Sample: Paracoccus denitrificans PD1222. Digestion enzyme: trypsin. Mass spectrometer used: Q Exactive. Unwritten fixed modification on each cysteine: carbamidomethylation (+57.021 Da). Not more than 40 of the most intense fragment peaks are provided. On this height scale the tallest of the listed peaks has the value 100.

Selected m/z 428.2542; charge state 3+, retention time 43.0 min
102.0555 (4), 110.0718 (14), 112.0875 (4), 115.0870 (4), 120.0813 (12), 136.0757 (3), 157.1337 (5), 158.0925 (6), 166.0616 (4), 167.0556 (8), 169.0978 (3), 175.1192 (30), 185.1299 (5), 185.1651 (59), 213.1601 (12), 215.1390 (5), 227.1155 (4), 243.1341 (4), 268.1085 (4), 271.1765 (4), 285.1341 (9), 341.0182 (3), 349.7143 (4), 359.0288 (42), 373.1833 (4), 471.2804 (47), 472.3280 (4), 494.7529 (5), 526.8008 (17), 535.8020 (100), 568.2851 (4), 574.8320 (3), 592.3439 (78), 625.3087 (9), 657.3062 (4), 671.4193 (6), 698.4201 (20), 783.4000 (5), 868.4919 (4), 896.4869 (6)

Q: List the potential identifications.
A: VLESRPELALR
ID confidence: confident, 99%

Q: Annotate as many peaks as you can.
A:
- E immonium, 102.0555
- R-NH3 immonium, 112.0875
- int LA-CO, 157.1337
- y1-NH3, 158.0925
- y1, 175.1192
- int LA, 185.1299
- a2, 185.1651
- b2, 213.1601
- int LE-CO, 215.1390
- int LE, 243.1341
- y2-NH3, 271.1765
- y6++, 349.7143
- int ESR, 373.1833
- y8++, 471.2804
- y4, 472.3280
- y9-H2O++, 526.8008
- y9++, 535.8020
- y10++, 592.3439
- y6, 698.4201

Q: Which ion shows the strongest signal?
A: The identity of the m/z 535.8020 peak is y9++: the last 9 residues (ESRPELALR), charge 2+.

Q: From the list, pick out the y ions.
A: y1, y4, y6, y8, y9 and y10.

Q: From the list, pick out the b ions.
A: b2.

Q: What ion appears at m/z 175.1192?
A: Assignment for m/z 175.1192: y1, i.e. the last residue (R), charge 1+.